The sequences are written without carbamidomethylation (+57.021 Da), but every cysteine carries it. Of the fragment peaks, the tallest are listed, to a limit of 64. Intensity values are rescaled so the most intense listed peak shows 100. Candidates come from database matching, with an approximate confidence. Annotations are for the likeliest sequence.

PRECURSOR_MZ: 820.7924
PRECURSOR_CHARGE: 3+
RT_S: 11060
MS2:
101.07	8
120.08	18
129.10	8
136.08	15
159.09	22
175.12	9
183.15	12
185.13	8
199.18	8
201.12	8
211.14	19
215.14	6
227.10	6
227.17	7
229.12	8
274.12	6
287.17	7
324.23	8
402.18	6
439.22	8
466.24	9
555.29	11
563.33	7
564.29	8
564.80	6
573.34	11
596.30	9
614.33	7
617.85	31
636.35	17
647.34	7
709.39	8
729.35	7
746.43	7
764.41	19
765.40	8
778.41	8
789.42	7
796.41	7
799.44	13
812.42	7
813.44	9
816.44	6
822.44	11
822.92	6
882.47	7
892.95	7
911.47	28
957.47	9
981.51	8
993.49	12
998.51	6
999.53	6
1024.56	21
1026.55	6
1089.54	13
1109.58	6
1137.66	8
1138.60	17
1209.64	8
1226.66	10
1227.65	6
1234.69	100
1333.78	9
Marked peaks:
m/z 175.12: y1
m/z 466.24: y3
m/z 636.35: y5
m/z 764.41: y6
m/z 911.47: y7
m/z 1024.56: y8
m/z 1137.66: y9
m/z 1234.69: y10
m/z 617.85: y10^2
m/z 1333.78: y11
m/z 813.44: b7
m/z 999.53: b8
m/z 564.29: b9^2
m/z 1226.66: b10
m/z 596.30: b5-NH3
m/z 709.39: b6-NH3
m/z 796.41: b7-NH3
m/z 981.51: b8-H2O
m/z 1109.58: b9-H2O
m/z 555.29: b9-H2O^2
m/z 1209.64: b10-NH3
m/z 101.07: a1
m/z 183.15: int. PL-CO
m/z 199.18: int. LL-CO
m/z 201.12: int. LS
m/z 211.14: int. PL
m/z 227.17: int. LL
m/z 229.12: int. EV
m/z 274.12: int. SW
m/z 324.23: int. PLL
m/z 402.18: int. SWQ
m/z 120.08: imm(F)
m/z 136.08: imm(Y)
m/z 159.09: imm(W)
Assignment: QQKEVLSWQVPLLFQGLYQR
Probability: 0.99
PTMs: none; Molecular formula: C115H178N30O30; Precursor mass error: +9.3 ppm; From protein: SID1 transmembrane family member 1 (SIDT1, Q9NXL6)

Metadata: The sample was taken from Homo sapiens. Experimental condition: material: prostate tissue, FFPE radical prostatectomy; extract: whole cell protein extract, FASP digest; method: super-SILAC spike-in, SAX fractionation, Q Exactive. Peptides were produced with trypsin as the protease. Tandem mass spectra were obtained by HCD.